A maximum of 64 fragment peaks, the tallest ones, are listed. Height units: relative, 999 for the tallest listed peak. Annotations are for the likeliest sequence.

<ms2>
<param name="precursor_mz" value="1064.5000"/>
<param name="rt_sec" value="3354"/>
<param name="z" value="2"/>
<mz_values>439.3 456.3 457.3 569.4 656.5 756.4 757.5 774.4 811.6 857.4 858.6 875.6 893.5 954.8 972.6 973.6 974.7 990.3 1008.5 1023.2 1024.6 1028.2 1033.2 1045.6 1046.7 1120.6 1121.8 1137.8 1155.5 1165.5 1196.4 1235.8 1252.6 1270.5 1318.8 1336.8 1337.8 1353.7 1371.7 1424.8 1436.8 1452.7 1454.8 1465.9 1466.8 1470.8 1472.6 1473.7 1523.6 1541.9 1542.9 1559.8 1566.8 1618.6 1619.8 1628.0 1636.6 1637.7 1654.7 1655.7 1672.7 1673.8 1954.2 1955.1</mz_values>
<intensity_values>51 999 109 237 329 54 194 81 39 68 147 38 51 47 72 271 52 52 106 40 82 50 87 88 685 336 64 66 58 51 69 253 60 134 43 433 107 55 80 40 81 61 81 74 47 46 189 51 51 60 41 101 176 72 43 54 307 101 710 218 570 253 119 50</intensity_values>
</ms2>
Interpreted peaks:
y4: 456.3
b15-H2O: 1654.7
b15: 1672.7
y12: 1336.8
y10: 1120.6
y6: 656.5
y9: 973.6
y11: 1235.8
b15+i: 1673.8
y5: 569.4
b15-H2O+i: 1655.7
y7: 757.5
b13: 1472.6
y14: 1566.8
y8: 858.6
b11: 1270.5
y4+i: 457.3
y12+i: 1337.8
b9: 1008.5
b14: 1559.8
b7-H2O: 774.4
b12: 1371.7
y10+i: 1121.8
b11-H2O: 1252.6
b10: 1155.5
b12-H2O: 1353.7
y9+i: 974.7
y4-NH3: 439.3
b13+i: 1473.7
b8: 893.5
y12-H2O: 1318.8
Top candidate: TTETETETDFDTTSLPAIR
Posterior probability: 0.99
Explained intensity: 69%; Specificity: one end was not made by the enzyme; Order not shown by the fragments: T1-E5, T6-E7, P16-R19

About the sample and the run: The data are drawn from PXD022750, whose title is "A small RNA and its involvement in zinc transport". Sampled organism(s): Haloferax volcanii. Conditions of this sample: strain: H66; genotype: wild type; material: cells; extract: cytosolic fraction; medium: Hv-Ca medium with uracil; time: exponential phase (OD650 0.6-0.74). Proteins were subjected to digestion with trypsin. Spectra were acquired by CID fragmentation; the instrument was LTQ Orbitrap Velos. The fragment scans are low resolution (about ±0.5 m/z).